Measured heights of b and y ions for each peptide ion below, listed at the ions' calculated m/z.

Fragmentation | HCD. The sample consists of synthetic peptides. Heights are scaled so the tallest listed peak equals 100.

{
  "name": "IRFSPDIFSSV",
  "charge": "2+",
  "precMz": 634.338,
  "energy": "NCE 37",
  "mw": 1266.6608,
  "peak_list": [[118.086,7,"y1"],[205.118,18,"y2"],[270.192,3,"b2"],[292.150,2,"y3"],[301.176,1,"b5²⁺"],[358.690,2,"b6²⁺"],[415.232,1,"b7²⁺"],[417.261,1,"b3"],[439.219,1,"y4"],[488.766,1,"b8²⁺"],[504.293,5,"b4"],[532.282,1,"b9²⁺"],[601.346,1,"b5"],[716.373,100,"b6"],[829.457,29,"b7"],[976.525,6,"b8"],[1063.557,2,"b9"],[1150.589,1,"b10"]]
}

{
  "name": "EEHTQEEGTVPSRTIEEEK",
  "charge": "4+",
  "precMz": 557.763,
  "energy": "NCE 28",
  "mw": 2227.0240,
  "peak_list": [[147.113,2,"y1"],[259.092,2,"b2"],[276.155,4,"y2"],[313.132,1,"b5²⁺"],[363.524,9,"y9³⁺"],[377.654,1,"b6²⁺"],[396.151,1,"b3"],[396.547,1,"y10³⁺"],[405.198,1,"y3"],[442.175,2,"b7²⁺"],[470.686,1,"b8²⁺"],[497.199,2,"b4"],[521.210,3,"b9²⁺"],[534.241,1,"y4"],[544.783,100,"y9²⁺"],[594.317,12,"y10²⁺"],[625.258,4,"b5"],[644.841,7,"y11²⁺"],[673.352,41,"y12²⁺"],[737.873,12,"y13²⁺"],[754.300,6,"b6"],[802.394,3,"y14²⁺"],[883.343,1,"b7"],[940.364,2,"b8"],[1041.412,2,"b9"],[1088.558,2,"y9"]]
}

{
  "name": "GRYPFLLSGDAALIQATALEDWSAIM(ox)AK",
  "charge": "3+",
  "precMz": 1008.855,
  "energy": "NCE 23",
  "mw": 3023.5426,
  "peak_list": [[147.113,26,"y1"],[218.150,29,"y2"],[365.185,100,"y3"],[377.193,10,"b3"],[478.269,23,"y4"],[549.307,38,"y5"],[621.314,7,"b5"],[624.822,32,"b12²⁺"],[636.339,47,"y6"],[681.364,60,"b13²⁺"],[737.906,58,"b14²⁺"],[775.880,11,"y14²⁺"],[801.936,32,"b15²⁺"],[822.418,33,"y7"],[837.454,50,"b16²⁺"],[887.978,32,"b17²⁺"],[923.497,30,"b18²⁺"],[924.482,19,"y17²⁺"],[937.445,52,"y8"],[980.039,20,"b19²⁺"],[991.536,17,"b9"],[1044.560,24,"b20²⁺"],[1066.487,90,"y9"],[1102.073,15,"b21²⁺"],[1106.563,14,"b10"],[1179.571,79,"y10"],[1238.629,21,"b23²⁺"],[1248.637,23,"b12"],[1250.609,49,"y11"],[1351.656,42,"y12"],[1361.721,36,"b13"],[1422.693,31,"y13"],[1474.805,19,"b14"]]
}